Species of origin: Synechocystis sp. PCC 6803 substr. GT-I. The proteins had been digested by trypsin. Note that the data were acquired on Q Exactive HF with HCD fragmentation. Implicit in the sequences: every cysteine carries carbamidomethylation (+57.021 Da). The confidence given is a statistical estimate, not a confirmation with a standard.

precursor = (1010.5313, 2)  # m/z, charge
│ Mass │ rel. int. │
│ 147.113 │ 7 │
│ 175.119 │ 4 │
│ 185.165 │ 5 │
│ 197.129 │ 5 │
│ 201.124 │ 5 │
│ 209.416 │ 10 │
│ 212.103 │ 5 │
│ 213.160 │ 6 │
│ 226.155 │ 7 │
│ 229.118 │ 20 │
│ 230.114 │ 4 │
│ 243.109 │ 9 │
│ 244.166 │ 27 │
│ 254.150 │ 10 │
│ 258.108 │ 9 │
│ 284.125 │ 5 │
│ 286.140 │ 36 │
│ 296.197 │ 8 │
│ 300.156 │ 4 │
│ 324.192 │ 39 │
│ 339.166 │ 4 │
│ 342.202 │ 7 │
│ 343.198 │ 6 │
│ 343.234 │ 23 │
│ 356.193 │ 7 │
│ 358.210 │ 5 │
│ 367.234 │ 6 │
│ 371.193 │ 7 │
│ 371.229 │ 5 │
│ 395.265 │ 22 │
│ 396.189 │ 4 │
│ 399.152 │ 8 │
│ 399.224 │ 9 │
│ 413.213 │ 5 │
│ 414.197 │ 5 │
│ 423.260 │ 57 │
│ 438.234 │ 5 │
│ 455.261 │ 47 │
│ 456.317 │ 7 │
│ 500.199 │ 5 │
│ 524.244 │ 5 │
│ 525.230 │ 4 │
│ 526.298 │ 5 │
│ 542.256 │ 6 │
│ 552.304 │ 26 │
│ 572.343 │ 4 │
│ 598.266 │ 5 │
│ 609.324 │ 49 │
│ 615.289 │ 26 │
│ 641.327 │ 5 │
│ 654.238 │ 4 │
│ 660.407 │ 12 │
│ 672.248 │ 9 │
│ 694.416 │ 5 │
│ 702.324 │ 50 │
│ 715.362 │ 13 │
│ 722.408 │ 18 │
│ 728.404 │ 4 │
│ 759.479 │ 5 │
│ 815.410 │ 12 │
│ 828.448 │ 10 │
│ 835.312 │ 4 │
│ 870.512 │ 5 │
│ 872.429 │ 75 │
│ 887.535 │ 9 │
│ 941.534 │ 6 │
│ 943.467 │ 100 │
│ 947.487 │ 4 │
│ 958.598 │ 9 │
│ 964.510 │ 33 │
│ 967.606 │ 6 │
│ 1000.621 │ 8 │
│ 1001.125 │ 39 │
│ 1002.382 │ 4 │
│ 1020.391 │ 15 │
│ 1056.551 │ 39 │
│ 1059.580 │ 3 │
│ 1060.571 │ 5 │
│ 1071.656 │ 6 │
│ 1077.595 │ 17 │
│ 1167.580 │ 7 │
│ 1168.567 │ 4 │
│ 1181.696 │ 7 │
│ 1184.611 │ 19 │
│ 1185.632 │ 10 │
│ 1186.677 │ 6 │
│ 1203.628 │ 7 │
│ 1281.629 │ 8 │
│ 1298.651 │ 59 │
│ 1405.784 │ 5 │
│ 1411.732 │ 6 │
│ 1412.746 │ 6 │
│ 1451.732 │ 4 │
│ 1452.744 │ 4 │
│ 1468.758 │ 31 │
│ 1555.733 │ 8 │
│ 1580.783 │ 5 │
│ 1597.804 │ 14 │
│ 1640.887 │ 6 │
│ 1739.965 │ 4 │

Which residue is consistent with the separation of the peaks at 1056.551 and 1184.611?
Subtraction gives 128.060, which matches the residue mass of glutamine (Q) (128.059).

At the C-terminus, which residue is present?
Lysine, symbol K.

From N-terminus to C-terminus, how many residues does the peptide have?
19 residues.

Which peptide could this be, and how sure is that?
(pyro)-QVIVEGINQIAGLSCPNPK
Certainty: 99%
Other possibilities: none close

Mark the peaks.
147.113 = y1; 185.165 = VI-CO internal; 201.124 = LS internal; 212.103 = PN internal; 213.160 = VI internal; 226.155 = y2-H2O; 229.118 = VE internal; 243.109 = NQ internal; 244.166 = y2; 286.140 = VEG internal; 296.197 = a3; 300.156 = EGI internal; 324.192 = b3; 342.202 = IVE internal; 356.193 = INQ internal; 358.210 = y3; 395.265 = a4; 399.224 = IVEG internal; 413.213 = GINQ internal; 414.197 = EGIN internal; 423.260 = b4; 438.234 = y4-NH3; 455.261 = y4; 552.304 = b5; 598.266 = y5-NH3; 609.324 = b6; 615.289 = y5; 694.416 = a7; 702.324 = y6; 722.408 = b7; 815.410 = y7; 872.429 = y8; 943.467 = y9; 947.487 = b9-NH3; 964.510 = b9; 1056.551 = y10; 1059.580 = b10-H2O; 1060.571 = b10-NH3; 1077.595 = b10; 1167.580 = y11-NH3; 1184.611 = y11; 1281.629 = y12-NH3; 1298.651 = y12; 1411.732 = y13; 1412.746 = y13 13C; 1451.732 = y14-NH3; 1452.744 = y14-NH3 13C; 1468.758 = y14; 1580.783 = y15-NH3; 1597.804 = y15

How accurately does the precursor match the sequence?
The theoretical m/z is 1010.5302, which gives an error of +1.1 ppm.

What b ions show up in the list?
b3, b4, b5, b6, b7, b9 and b10.

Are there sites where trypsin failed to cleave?
Count: 0.